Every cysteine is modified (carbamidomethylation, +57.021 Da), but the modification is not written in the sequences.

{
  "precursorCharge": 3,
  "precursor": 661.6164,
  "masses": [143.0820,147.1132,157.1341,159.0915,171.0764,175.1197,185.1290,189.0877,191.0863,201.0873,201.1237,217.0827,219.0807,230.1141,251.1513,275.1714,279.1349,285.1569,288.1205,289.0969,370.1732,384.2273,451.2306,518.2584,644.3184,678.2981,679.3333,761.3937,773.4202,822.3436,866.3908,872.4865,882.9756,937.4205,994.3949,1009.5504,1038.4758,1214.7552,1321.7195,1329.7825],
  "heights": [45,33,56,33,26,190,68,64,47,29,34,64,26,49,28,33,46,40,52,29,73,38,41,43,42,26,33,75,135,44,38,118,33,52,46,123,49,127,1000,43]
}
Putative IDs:
1. ALCGAAWTSAGDGSCGADAGK, highly likely
Modified residues: only the fixed ones; Chemical formula: C79H123N25O31S2; Calculated monoisotopic mass: 1981.8258 Da; From protein: Hydrolase YutF (yutF, A0ABY3Z9J9); Location: 317-337; Organism: Streptomyces rimosus
Peak annotations:
y1: 147.1132
a2: 157.1341
W immonium: 159.0915
b2: 185.1290
y3: 275.1714
y6: 518.2584
y9: 822.3436
y11: 994.3949

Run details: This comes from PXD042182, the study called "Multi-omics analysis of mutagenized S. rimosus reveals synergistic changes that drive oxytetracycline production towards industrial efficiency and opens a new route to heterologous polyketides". Taxon: Streptomyces rimosus subsp. rimosus. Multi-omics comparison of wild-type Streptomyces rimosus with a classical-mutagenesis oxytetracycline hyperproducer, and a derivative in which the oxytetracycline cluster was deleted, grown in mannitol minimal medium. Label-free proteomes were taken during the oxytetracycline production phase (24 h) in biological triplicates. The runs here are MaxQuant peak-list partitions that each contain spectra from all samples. The digestion used trypsin. Run on Q Exactive HF. The software merged each recognised isotope cluster into one peak at charge 1.